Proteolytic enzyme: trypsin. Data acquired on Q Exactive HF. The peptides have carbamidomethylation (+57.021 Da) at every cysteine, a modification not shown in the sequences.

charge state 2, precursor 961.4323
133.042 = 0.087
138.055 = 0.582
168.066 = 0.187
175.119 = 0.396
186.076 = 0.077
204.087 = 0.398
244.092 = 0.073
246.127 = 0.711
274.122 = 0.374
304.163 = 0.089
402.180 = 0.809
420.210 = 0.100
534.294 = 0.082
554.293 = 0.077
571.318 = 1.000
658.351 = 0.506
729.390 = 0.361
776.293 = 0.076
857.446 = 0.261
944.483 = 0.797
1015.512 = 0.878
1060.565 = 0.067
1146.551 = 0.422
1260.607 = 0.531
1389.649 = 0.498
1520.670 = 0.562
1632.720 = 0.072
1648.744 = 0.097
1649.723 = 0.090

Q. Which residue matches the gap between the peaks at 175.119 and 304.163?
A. A difference of 129.044 is observed; it matches glutamate (E), residue mass 129.043.

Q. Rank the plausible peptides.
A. CLQMENMASQASPGIER [99%]

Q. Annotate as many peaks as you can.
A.
y5	571.318
y10	1015.512
b3	402.180
y9	944.483
a2	246.127
y14	1520.670
y12	1260.607
y6	658.351
y13	1389.649
y11	1146.551
y1	175.119
b2	274.122
y7	729.390
y8	857.446
y15	1648.744
y2	304.163
a1	133.042
y5-NH3	554.293
b6	776.293
int. EN	244.092

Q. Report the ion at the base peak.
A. m/z 571.318 = y5; the last 5 residues (PGIER), charge 1+.

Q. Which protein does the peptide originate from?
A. Alpha-2-macroglobulin (DPMN_107739, A0A9D4K7I7), residues 43 to 59.

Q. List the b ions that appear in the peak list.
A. b2, b3 and b6.

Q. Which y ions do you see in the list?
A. y1, y2, y5, y6, y7, y8, y9, y10, y11, y12, y13, y14 and y15.